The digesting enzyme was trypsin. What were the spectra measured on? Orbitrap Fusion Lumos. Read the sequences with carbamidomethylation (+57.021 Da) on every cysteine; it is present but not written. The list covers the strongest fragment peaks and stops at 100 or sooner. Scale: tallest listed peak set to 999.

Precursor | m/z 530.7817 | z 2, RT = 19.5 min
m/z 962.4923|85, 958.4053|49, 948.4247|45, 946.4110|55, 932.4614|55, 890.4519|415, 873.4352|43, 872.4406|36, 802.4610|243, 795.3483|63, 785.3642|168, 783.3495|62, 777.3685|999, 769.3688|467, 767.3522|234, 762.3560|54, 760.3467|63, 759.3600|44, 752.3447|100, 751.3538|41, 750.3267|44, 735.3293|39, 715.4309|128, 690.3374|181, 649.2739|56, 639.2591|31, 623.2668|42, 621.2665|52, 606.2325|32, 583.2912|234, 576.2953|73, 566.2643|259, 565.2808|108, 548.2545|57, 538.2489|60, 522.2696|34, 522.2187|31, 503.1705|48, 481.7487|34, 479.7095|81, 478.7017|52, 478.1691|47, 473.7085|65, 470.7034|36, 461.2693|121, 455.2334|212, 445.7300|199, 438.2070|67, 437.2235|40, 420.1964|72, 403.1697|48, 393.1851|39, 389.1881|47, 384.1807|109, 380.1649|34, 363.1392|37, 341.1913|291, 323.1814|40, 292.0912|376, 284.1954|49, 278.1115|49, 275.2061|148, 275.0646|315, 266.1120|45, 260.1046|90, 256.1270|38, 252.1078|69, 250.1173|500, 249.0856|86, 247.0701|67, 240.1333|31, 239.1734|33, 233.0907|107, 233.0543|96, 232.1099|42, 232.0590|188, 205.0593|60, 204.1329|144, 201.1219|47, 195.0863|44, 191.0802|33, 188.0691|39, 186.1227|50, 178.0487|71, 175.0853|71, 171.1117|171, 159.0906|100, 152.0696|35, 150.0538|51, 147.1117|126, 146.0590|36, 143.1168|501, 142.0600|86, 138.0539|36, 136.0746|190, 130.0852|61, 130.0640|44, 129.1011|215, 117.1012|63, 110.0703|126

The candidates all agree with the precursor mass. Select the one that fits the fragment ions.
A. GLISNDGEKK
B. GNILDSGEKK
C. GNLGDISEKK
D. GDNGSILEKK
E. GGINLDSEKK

The answer is GLISNDGEKK, option A.

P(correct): 0.99
Identified fragments: {"129.10": "y1-H2O", "130.09": "y1-NH3", "143.12": "a2", "147.11": "y1", "171.11": "b2", "275.21": "y2", "284.20": "b3", "389.19": "y7^2+", "445.73": "y8^2+", "461.27": "y4", "522.27": "precursor-NH3^2+", "576.30": "y5", "690.34": "y6", "759.36": "y7-H2O", "760.35": "y7-NH3", "777.37": "y7", "872.44": "y8-H2O", "890.45": "y8"}